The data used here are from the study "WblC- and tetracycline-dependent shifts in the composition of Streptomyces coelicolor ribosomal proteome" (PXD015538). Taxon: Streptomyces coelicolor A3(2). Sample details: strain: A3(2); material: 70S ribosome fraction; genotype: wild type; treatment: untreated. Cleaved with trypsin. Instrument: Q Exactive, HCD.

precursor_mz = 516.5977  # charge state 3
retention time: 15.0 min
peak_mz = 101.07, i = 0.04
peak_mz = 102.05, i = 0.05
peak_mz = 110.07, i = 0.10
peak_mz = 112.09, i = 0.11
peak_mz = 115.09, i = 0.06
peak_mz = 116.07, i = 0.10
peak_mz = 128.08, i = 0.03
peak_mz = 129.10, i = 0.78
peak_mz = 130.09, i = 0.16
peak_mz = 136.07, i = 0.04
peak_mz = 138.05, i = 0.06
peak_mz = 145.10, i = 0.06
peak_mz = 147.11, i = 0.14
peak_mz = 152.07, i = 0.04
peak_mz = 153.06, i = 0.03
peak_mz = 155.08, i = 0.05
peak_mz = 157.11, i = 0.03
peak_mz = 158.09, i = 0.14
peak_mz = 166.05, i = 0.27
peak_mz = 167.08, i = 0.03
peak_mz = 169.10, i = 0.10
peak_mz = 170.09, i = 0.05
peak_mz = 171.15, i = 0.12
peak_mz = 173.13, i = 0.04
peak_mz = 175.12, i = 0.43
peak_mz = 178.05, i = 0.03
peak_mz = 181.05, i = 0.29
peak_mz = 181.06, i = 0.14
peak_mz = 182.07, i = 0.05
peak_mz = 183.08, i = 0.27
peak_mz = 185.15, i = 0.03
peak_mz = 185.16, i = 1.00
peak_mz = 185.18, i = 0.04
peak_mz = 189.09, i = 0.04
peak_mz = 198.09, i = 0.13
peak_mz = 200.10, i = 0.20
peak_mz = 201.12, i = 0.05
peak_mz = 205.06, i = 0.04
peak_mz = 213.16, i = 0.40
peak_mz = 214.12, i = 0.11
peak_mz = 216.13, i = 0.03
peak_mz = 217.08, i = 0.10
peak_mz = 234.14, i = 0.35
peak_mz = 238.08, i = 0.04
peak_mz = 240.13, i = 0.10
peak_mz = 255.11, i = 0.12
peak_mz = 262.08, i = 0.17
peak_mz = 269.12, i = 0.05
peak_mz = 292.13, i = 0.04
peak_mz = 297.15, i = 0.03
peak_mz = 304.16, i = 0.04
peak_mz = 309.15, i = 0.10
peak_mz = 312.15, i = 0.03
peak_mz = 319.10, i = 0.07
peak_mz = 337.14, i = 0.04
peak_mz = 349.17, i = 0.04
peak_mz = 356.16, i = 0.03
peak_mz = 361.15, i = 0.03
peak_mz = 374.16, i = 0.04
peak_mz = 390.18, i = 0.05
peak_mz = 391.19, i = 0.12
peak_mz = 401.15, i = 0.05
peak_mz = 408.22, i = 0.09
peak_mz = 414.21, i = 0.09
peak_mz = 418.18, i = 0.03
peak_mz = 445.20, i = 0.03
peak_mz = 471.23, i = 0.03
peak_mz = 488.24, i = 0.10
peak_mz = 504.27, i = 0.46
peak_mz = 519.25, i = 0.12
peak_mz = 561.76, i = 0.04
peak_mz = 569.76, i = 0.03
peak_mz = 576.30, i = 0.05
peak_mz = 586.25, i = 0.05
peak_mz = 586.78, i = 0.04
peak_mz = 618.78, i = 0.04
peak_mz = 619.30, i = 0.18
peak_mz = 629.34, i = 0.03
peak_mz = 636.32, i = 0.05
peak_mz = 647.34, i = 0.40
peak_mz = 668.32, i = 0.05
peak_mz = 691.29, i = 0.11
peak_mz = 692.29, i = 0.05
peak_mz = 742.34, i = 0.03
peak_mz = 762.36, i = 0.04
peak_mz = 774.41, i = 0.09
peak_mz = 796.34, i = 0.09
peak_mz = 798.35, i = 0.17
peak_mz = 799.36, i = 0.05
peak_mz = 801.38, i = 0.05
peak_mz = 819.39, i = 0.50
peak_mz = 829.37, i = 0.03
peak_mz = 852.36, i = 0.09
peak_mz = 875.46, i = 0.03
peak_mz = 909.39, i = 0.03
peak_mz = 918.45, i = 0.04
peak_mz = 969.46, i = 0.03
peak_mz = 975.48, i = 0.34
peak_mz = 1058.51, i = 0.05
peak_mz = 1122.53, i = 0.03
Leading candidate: IVVNM[Oxidation]GVGDAARDSK (prob. 0.99)
Mods: oxidation on M5; Monoisotopic mass: 1546.7773 Da; Precursor mass error: -3.9 ppm; Share of listed intensity explained: 45%; Cleavages seen: 12 of 14; Order not shown by the fragments: I1-V2, A11-R12
Marked peaks: 112.09: immonium R-NH3, 129.10: y1-H2O, 130.09: y1-NH3, 147.11: y1, 185.16: a2, 213.16: b2, 214.12: int GVG, 216.13: y2-H2O, 234.14: y2, 319.10: int NM[Oxidation]G, 349.17: y3, 361.15: int VNM[Oxidation], 414.21: int DAAR, 488.24: y10++, 561.76: y11++, 576.30: y5, 586.78: y12-CH4SO++, 618.78: y12++, 629.34: y6-H2O, 647.34: y6, 668.32: y13++, 762.36: y7, 801.38: y8-H2O, 819.39: y8, 918.45: y9, 975.48: y10, 1058.51: y11-CH4SO, 1122.53: y11